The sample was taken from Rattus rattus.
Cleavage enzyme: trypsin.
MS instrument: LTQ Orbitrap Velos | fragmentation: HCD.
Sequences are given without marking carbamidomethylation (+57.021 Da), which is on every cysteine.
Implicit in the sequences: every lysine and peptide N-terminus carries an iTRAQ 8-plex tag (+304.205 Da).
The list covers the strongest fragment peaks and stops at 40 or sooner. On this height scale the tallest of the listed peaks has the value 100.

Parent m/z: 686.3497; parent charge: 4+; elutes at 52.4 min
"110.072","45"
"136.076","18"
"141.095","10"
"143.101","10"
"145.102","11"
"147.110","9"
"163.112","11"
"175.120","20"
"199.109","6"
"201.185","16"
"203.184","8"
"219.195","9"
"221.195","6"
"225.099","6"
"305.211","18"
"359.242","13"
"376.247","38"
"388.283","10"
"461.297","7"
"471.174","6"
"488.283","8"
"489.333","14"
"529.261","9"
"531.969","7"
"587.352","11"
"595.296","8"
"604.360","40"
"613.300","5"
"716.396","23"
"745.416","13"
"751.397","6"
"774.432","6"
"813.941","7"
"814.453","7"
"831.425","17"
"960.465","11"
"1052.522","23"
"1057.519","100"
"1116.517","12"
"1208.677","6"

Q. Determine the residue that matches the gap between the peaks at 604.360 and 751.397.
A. Subtraction gives 147.037, which matches the residue mass of methionine (M) with oxidation (147.035).

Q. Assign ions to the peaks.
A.
  110.072 H immonium
  136.076 Y immonium
  175.120 y1
  305.211 whole tag
  359.242 y3
  376.247 b1
  471.174 internal PEDE
  488.283 y4
  489.333 b2
  529.261 y9^2
  587.352 y5
  604.360 b3
  716.396 y6
  745.416 y10^2
  751.397 b4
  774.432 b5-CH4SO
  813.941 y11^2
  814.453 y11^2+i
  831.425 y7
  960.465 y8
  1052.522 b7-CH4SO
  1057.519 y9
  1116.517 b7

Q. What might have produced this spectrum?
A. ALDM[Oxidation]SYDHKPEDEVELAR - 99%

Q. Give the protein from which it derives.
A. Protein phosphatase 1G (Ppm1g, F1LNI5, Rattus norvegicus), residues 356 to 373.